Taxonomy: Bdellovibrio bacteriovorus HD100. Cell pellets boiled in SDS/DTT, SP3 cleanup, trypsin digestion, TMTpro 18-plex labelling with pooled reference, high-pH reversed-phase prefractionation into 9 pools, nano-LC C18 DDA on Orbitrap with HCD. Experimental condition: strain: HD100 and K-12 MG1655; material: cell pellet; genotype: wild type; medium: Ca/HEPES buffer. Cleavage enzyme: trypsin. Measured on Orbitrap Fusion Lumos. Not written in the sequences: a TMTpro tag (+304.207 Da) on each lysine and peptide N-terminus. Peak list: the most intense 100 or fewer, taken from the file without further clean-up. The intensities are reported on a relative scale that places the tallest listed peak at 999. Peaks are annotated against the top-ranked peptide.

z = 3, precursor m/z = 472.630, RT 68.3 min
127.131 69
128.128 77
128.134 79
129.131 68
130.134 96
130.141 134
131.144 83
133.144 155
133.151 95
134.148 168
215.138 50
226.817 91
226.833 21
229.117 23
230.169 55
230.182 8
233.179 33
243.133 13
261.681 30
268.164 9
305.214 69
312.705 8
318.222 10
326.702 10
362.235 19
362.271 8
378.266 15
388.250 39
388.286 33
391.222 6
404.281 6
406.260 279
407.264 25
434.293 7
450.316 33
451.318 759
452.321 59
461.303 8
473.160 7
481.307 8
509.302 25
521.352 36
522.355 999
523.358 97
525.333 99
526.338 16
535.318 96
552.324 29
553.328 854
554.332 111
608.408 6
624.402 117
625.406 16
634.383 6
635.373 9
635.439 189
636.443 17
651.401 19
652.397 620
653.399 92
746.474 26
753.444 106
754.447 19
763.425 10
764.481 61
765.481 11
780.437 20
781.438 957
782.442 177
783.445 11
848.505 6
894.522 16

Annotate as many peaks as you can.
y2: 522.355
b4: 781.438
b2: 553.328
y1: 451.318
b3: 652.397
b1: 406.260
y3: 635.439
b4 iso1: 782.442
tag reporter: 134.148
tag reporter: 133.144
tag reporter: 130.141
a3: 624.402
b2 iso1: 554.332
a4: 753.444
a2: 525.333
y2 iso1: 523.358
b2-H2O: 535.318
tag reporter: 130.134
tag reporter: 133.151
b3 iso1: 653.399
tag reporter: 131.144
tag reporter: 128.134
tag reporter: 128.128
tag reporter: 127.131
tag ion: 305.214
tag reporter: 129.131
y4: 764.481
y1 iso1: 452.321
internal EI-CO: 215.138
y2^2: 261.681
y4-H2O: 746.474
b1 iso1: 407.264
internal VE: 229.117
a4 iso1: 754.447
y3 iso1: 636.443
b5: 894.522
a2 iso1: 526.338
a3 iso1: 625.406
a1: 378.266
internal EI: 243.133
y4 iso1: 765.481
b4 iso2: 783.445
b4-H2O: 763.425
y3^2: 318.222
y1-NH3: 434.293
b3-H2O: 634.383

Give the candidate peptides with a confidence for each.
TFVEIAK, probability 0.99

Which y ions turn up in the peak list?
y1, y2, y3 and y4.

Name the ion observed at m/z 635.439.
m/z 635.439 is due to y3, that is, the last 3 residues (IAK), charge 1+.